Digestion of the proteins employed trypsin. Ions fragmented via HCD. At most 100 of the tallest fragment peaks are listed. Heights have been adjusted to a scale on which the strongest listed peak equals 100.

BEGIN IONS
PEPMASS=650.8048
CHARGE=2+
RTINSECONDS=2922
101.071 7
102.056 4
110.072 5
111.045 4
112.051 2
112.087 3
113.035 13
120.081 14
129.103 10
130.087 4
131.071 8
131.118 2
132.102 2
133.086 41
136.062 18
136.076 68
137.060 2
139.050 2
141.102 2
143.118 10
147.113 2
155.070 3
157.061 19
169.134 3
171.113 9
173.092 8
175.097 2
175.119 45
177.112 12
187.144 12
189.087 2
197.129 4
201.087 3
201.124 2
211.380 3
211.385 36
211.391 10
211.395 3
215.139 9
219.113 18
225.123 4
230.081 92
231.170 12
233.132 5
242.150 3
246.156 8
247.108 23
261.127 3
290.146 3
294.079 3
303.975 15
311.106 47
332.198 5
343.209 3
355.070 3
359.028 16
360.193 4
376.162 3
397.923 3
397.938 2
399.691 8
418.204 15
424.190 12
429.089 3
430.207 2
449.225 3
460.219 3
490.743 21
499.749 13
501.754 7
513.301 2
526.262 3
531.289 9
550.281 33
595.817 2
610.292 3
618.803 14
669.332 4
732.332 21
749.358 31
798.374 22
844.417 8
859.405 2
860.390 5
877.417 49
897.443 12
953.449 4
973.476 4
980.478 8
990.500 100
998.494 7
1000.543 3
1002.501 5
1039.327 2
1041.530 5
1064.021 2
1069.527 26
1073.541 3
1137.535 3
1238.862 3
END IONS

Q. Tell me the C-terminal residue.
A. That is arginine (R).

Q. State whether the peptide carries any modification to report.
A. Affirmative: oxidation on M2 and dioxidation on W5.

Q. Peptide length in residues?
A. Its length is 9 residues.

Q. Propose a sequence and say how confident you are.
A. YM(ox)IQW(diox)IQDR
Certainty: 0.90

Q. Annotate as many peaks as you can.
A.
* 990.500 = y7
* 136.076 = Y immonium
* 877.417 = y6
* 311.106 = b2
* 175.119 = y1
* 749.358 = y5
* 247.108 = b2-CH4SO
* 732.332 = y5-NH3
* 418.204 = y3
* 618.803 = parent-CH4SO(2+)
* 424.190 = b3
* 531.289 = y4
* 101.071 = Q immonium
* 860.390 = y6-NH3
* 973.476 = y7-NH3
* 360.193 = b3-CH4SO
* 290.146 = y2
* 460.219 = int IQW(diox)
* 1137.535 = y8
* 112.087 = R-NH3 immonium
* 1073.541 = y8-CH4SO
* 430.207 = y6-H2O(2+)
* 859.405 = y6-H2O

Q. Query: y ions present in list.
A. y1, y2, y3, y4, y5, y6, y7 and y8.